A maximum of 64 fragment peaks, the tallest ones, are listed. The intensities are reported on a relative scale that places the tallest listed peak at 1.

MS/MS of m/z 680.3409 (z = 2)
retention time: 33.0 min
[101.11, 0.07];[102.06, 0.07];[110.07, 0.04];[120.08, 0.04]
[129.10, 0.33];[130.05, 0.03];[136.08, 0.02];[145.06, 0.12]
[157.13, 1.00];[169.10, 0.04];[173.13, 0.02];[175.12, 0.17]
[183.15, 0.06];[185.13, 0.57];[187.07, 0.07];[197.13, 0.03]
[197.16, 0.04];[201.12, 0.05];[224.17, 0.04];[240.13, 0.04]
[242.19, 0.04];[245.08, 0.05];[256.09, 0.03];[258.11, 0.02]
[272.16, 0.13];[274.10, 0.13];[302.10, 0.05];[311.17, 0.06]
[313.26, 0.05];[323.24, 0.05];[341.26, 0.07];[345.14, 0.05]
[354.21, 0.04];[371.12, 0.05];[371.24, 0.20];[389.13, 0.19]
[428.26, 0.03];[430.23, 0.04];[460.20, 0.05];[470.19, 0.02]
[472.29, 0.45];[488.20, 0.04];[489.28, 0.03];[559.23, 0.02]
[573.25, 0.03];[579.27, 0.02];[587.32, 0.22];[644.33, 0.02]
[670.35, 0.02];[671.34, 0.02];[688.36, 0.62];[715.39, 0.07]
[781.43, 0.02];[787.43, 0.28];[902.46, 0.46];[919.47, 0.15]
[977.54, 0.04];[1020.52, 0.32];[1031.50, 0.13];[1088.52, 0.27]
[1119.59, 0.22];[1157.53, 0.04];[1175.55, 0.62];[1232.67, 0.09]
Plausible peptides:
1. ALSGEDVTDTPVR, probability 0.99
Modified residues: none; Precursor error: -0.4 ppm; Explained intensity: 73%; Protein: histidine kinase (MXAN_7027, Q1CWT3); Position in protein: 87-99; Protein's organism: Myxococcus xanthus
Assigned peaks: 157.13 = a2, 688.36 = y6, 1175.55 = y11, 185.13 = b2, 902.46 = y8, 472.29 = y4, 787.43 = y7, 1088.52 = y10, 587.32 = y5, 371.24 = y3, 389.13 = internal-SGED, 175.12 = y1, 1031.50 = y9, 274.10 = internal-SGE, 272.16 = b3, 145.06 = internal-SG, 187.07 = internal-GE, 102.06 = imm E, 311.17 = b4-H2O, 201.12 = internal-LS, 302.10 = internal-GED, 245.08 = internal-ED, 354.21 = y3-NH3, 573.25 = b6, 197.13 = internal-PV, 256.09 = internal-SGE-H2O, 579.27 = y11-H2O 2+, 671.34 = prec-H2O 2+, 173.13 = internal-LS-CO, 670.35 = y6-H2O
Likely interfering peptide: KLVTGFQAVNQR (2+, m/z 680.89): 242.19 = b2, 341.26 = b3, 715.39 = y6, 919.47 = y8, 1020.52 = y9, 1119.59 = y10, 1232.67 = y11

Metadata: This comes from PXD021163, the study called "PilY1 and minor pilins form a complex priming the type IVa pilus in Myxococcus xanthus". Organism(s): Myxococcus xanthus DK 1622. Sample conditions: strain: DK1622 derivative. The proteins underwent trypsin digestion. Analysis was carried out on Q Exactive.